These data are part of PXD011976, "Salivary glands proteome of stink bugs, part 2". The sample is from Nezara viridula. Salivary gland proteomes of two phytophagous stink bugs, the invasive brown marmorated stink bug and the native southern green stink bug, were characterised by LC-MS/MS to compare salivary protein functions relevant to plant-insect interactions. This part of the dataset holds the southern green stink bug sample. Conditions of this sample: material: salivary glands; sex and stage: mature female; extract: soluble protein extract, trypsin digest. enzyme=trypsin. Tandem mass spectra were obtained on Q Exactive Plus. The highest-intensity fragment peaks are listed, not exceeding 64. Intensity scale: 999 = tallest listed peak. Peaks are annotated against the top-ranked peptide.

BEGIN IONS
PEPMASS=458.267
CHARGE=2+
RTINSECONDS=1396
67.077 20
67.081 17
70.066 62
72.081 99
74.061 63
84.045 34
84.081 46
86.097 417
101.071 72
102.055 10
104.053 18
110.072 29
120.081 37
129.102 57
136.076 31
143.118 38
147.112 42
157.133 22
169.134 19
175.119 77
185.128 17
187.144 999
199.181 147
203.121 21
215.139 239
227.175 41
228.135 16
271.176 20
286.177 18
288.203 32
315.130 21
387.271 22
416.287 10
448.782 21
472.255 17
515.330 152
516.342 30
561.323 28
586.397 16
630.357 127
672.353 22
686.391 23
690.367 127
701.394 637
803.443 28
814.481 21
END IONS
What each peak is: imm. V at 72.08, a1 at 74.06, imm. Q-NH3 at 84.05, imm. L/I at 86.10, imm. Q at 101.07, internal LA-CO at 157.13, y1 at 175.12, internal LA at 185.13, a2 at 187.14, b2 at 215.14, internal QV at 228.14, y2-NH3 at 271.18, b3 at 286.18, y2 at 288.20, internal ADQ at 315.13, y3 at 387.27, y4 at 515.33, y5 at 630.36, y6 at 701.39, y7 at 814.48
Interpretation: TLADQVIR
ID confidence: 0.99
Other candidates: none in contention
Elemental formula: C39H70N12O13
Calculated monoisotopic mass: 914.5185 Da
Explained intensity: 76%
Bond coverage: 7 of 7
Species: Nezara viridula
Stretches of unproven order: none